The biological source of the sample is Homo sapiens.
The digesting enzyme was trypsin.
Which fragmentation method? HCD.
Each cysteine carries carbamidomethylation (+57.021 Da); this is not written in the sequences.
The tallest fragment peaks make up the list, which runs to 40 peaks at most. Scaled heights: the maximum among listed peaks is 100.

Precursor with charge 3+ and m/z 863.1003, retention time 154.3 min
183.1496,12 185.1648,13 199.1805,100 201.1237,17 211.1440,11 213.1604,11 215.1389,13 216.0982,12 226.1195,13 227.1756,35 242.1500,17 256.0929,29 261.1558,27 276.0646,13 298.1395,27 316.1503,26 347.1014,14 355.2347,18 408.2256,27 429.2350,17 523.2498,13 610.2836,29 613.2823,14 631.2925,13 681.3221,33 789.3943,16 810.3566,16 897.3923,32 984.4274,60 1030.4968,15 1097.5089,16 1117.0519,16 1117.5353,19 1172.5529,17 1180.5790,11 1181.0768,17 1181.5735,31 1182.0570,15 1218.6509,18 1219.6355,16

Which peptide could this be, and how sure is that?
IIQSYILREESGTLSSEASDFNK - 99%

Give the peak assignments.
199.1805 = a2, 201.1237 = int. LS, 215.1389 = int. TL, 216.0982 = int. QS, 227.1756 = b2, 242.1500 = int. IQ, 261.1558 = y2, 355.2347 = b3, 408.2256 = y3, 523.2498 = y4, 610.2836 = y5, 681.3221 = y6, 810.3566 = y7, 897.3923 = y8, 984.4274 = y9, 1097.5089 = y10, 1117.0519 = y20^2+, 1172.5529 = y21-17^2+, 1181.0768 = y21^2+, 1181.5735 = y21^2+ isotope

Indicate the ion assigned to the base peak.
The ion a2 accounts for m/z 199.1805: the first 2 residues (II), charge 1+, minus CO.

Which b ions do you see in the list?
b2 and b3.

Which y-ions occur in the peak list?
y2, y3, y4, y5, y6, y7, y8, y9, y10, y20 and y21.